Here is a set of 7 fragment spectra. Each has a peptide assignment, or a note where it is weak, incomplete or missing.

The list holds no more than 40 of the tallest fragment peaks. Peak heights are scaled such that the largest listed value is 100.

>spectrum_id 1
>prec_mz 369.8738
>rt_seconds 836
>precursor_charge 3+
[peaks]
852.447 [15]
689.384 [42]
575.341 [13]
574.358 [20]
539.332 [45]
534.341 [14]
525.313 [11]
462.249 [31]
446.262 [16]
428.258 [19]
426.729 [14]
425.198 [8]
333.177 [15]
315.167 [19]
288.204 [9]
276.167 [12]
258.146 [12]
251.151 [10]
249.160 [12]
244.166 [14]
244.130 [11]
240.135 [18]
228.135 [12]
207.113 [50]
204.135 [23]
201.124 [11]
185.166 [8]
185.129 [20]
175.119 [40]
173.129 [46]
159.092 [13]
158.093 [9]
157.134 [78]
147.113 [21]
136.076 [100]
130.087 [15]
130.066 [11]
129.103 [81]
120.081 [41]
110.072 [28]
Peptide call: ALAYDKLE(cam)K
Assignment confidence: moderate, 75%
Measured neutral mass: 1106.600 Da
Peak annotations:
mz,ion
136.076,imm. Y
129.103,y1-H2O
157.134,a2
689.384,y5
462.249,y7²⁺
147.113,y1
185.129,b2
574.358,y4
315.167,y2-H2O
446.262,y3
130.087,y1-NH3
333.177,y2
852.447,y6
426.729,y6²⁺
244.130,internal DK

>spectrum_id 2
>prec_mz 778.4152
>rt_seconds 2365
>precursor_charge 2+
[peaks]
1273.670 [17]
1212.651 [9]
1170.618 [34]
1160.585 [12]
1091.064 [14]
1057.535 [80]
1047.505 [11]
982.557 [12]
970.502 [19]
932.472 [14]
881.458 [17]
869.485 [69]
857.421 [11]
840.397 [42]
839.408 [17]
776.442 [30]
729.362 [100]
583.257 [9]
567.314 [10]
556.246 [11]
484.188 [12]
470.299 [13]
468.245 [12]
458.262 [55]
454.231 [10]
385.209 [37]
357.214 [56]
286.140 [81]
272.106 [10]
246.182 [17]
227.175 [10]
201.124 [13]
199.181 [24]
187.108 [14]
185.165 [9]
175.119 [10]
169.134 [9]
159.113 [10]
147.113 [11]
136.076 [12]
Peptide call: PVM(ox)ETIPLGDLQAR
Assignment confidence: low, 55%
Measured neutral mass: 1554.816 Da
Peak annotations:
mz,ion
869.485,y8
982.557,y9
556.246,b5-H2O
175.119,y1
1212.651,y11
169.134,a2

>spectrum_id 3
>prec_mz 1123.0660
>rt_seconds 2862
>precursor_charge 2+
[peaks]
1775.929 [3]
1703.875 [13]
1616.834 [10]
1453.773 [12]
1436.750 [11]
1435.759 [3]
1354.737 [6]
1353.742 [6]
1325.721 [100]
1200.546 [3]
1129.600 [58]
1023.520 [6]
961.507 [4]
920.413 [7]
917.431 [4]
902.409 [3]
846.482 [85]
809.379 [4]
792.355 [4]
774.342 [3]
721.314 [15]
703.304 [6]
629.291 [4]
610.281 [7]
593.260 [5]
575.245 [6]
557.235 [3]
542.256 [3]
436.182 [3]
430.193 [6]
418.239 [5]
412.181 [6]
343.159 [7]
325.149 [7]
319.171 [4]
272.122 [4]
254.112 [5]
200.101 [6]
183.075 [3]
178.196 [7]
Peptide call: no peptide assigned
Measured neutral mass: 2244.117 Da

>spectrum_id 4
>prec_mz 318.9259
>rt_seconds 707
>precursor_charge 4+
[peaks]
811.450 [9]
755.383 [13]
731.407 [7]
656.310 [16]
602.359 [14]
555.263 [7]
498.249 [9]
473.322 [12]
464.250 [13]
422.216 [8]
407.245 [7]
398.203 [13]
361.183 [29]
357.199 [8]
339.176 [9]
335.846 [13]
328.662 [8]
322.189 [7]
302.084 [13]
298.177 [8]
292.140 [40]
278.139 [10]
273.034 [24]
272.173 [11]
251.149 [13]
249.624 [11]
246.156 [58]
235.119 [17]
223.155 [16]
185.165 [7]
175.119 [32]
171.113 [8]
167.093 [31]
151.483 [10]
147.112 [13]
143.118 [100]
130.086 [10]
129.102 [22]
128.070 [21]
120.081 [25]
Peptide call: GIPHLVTH(cam)DAR
Assignment confidence: moderate, 70%
Measured neutral mass: 1271.674 Da
Peak annotations:
mz,ion
143.118,a2
246.156,y2
175.119,y1
361.183,y3
235.119,internal PH
223.155,internal HL-CO
656.310,y5
335.846,y8³⁺
755.383,y6
251.149,internal HL
278.139,y4²⁺
328.662,y5²⁺
171.113,b2
555.263,y4

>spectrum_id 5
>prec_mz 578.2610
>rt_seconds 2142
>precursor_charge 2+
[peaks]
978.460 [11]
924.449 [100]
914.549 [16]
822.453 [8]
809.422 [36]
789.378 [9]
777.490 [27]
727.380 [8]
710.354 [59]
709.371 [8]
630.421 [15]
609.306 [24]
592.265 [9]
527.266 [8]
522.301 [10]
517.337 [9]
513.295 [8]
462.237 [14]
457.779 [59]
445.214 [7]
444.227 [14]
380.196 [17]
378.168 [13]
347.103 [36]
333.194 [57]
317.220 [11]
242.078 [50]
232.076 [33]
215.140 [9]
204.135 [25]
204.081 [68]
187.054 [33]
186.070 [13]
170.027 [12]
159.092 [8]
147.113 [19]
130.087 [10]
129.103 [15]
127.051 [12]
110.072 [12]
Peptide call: GC(pam)DVTFEWK
Assignment confidence: moderate, 75%
Measured neutral mass: 1154.507 Da
Peak annotations:
mz,ion
924.449,y7
204.081,a2
710.354,y5
333.194,y2
347.103,b3
809.422,y6
232.076,b2
609.306,y4
147.113,y1
129.103,y1-H2O
444.227,y3-H2O
462.237,y3
378.168,internal TFE
130.087,y1-NH3
159.092,imm. W
445.214,y3-NH3

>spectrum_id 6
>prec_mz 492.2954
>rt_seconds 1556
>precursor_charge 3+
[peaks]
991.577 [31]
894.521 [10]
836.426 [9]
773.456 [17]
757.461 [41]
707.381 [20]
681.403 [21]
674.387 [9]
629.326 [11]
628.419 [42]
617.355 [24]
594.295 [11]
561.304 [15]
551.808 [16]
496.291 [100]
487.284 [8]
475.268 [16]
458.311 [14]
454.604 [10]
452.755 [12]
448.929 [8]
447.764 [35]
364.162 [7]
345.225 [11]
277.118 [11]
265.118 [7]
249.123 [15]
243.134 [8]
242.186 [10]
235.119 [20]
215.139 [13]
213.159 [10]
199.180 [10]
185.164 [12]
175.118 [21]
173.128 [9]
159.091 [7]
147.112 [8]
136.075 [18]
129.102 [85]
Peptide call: unidentified
Measured neutral mass: 1473.864 Da

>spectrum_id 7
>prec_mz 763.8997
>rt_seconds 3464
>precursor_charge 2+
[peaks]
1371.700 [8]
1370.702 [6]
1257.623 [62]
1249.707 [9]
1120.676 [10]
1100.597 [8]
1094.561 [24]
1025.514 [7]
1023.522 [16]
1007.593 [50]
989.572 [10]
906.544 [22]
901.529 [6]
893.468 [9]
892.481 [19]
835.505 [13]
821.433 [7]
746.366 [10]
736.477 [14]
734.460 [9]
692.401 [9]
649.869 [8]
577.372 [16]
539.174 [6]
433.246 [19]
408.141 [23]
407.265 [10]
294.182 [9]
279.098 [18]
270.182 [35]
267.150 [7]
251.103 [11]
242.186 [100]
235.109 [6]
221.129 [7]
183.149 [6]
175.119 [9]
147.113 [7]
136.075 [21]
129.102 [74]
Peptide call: (cam)-VIYAMAEDGLLFK
Assignment confidence: moderate, 80%
Measured neutral mass: 1525.785 Da
Peak annotations:
mz,ion
242.186,a2
129.102,a1
1257.623,y11
270.182,b2
1094.561,y10
136.075,imm. Y
892.481,y8
433.246,b3
577.372,y5
1023.522,y9
407.265,y3
294.182,y2
692.401,y6
1371.700,y12 isotope
147.113,y1
1370.702,y12
235.109,internal YA

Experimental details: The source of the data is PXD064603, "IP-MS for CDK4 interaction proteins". The biological source of the sample is Homo sapiens. Sample conditions: strain: HEK-293T; material: cells; genotype: Flag empty vector; treatment: anti-Flag immunoprecipitation; time: 48 h after transfection; extract: Flag M2-agarose pull-down, SDS-PAGE. The peptides result from digestion with trypsin. Spectra were acquired by HCD fragmentation; the instrument was Orbitrap Fusion Lumos.